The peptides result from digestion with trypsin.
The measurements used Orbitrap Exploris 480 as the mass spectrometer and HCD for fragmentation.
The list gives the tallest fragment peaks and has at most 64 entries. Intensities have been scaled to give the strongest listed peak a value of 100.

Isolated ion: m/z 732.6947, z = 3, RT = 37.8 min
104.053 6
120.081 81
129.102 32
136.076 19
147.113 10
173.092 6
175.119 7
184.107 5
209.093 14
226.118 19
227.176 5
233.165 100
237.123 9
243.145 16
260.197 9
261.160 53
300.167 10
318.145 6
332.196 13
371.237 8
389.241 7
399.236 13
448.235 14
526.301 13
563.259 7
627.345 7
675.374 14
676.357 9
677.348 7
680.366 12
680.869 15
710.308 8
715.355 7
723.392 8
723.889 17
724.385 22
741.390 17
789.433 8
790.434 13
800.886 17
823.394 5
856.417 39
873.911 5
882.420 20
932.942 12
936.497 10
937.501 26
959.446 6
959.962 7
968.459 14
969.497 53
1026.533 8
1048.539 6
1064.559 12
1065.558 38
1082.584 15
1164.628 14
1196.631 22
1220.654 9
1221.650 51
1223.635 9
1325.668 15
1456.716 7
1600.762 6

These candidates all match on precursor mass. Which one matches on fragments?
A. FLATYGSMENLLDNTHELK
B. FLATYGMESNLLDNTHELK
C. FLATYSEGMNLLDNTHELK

A: FLATYGSMENLLDNTHELK. Matched b and y ion counts: 19 for A, 17 for B and 17 for C.

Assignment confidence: 99%
Peak annotations: 104.053 [immonium M]; 120.081 [immonium F]; 129.102 [y1-18]; 136.076 [immonium Y]; 147.113 [y1]; 173.092 [internal-AT]; 227.176 [internal-LL]; 233.165 [a2]; 243.145 [b2-18]; 260.197 [y2]; 261.160 [b2]; 332.196 [b3]; 389.241 [y3]; 526.301 [y4]; 627.345 [y5]; 741.390 [y6]; 800.886 [y14^2]; 856.417 [y7]; 873.911 [y15-17^2]; 882.420 [y15^2]; 932.942 [y16^2]; 959.446 [y17-18^2]; 968.459 [y17^2]; 969.497 [y8]; 1065.558 [y9-17]; 1082.584 [y9]; 1196.631 [y10]; 1325.668 [y11]; 1456.716 [y12]; 1600.762 [y14]